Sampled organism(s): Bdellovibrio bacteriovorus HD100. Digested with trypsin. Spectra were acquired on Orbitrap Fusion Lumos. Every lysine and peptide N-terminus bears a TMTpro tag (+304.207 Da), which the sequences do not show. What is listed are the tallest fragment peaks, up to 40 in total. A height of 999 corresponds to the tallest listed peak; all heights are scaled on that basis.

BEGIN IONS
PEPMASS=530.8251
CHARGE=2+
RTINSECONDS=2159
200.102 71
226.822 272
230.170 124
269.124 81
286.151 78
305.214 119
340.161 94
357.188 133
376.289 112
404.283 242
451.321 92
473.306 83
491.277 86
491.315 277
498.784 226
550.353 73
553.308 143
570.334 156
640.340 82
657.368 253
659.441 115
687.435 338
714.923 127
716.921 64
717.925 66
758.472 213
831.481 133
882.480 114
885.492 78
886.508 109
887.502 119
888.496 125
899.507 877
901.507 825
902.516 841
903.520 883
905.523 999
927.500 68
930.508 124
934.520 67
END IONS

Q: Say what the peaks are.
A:
| m/z | ion |
|---|---|
| 286.151 | y2-NH3 |
| 305.214 | cleaved tag |
| 357.188 | y3-NH3 |
| 376.289 | a1 |
| 404.283 | b1 |
| 473.306 | b2-H2O |
| 491.315 | b2 |
| 553.308 | y5-NH3 |
| 570.334 | y5 |
| 640.340 | y6-NH3 |
| 657.368 | y6 |
| 659.441 | a4 |
| 687.435 | b4 |
| 758.472 | b5 |

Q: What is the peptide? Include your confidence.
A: VSPVAQR
Conf.: 0.98

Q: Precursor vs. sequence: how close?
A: By calculation the m/z is 530.8253, which means an error of -0.5 ppm.

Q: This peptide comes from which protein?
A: Oxidoreductase family protein (Bd1496, Q6MMX6), residues 216 to 222.

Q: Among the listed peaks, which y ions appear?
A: y5 and y6.

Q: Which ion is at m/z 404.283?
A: The peak at m/z 404.283 is the ion b1, which here means the first residue (V), charge 1+.